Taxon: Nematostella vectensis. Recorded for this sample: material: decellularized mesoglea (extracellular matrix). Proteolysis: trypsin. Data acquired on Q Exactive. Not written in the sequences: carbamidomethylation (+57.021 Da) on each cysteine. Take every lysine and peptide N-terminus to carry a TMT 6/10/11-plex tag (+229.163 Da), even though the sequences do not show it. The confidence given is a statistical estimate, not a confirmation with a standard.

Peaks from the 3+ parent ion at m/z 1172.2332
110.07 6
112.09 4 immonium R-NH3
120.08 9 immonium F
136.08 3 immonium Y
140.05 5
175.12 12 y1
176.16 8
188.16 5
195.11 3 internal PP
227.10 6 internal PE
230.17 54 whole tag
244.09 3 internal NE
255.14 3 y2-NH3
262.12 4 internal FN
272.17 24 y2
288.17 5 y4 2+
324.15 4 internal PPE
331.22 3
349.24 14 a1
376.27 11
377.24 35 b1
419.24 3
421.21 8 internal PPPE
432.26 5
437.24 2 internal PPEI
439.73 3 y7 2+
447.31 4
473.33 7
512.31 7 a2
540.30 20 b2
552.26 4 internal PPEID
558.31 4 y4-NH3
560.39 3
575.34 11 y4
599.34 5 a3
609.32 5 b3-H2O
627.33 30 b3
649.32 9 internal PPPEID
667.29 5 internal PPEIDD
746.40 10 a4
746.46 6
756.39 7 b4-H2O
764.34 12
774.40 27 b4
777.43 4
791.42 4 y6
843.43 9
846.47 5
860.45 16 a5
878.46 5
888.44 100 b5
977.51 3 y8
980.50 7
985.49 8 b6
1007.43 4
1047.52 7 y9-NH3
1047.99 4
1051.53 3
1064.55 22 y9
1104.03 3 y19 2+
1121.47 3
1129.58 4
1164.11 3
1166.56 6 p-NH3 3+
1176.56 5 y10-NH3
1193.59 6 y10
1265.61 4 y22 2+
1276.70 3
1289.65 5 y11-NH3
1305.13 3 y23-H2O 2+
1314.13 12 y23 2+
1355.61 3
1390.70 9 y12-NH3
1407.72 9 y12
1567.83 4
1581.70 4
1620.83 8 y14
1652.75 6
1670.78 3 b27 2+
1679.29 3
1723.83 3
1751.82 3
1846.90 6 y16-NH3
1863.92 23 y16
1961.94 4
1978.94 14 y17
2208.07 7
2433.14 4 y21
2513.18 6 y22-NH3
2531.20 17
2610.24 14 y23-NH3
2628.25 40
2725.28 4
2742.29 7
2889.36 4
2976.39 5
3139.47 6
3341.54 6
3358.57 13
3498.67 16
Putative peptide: FYSFNPPPEIDDNENVTLESVSSEFRPR (very high)
Modified residues: only the fixed ones; Precursor error: -3.2 ppm; Intensity explained: 69%; Cleavages seen: 20 of 27; Species: Nematostella vectensis; Precursor neutral mass: 3513.678 Da; Order not shown by the fragments: P8-E9, I10-D11, N13-E14, N15-V16, T17-L18, S23-E24, F25-R26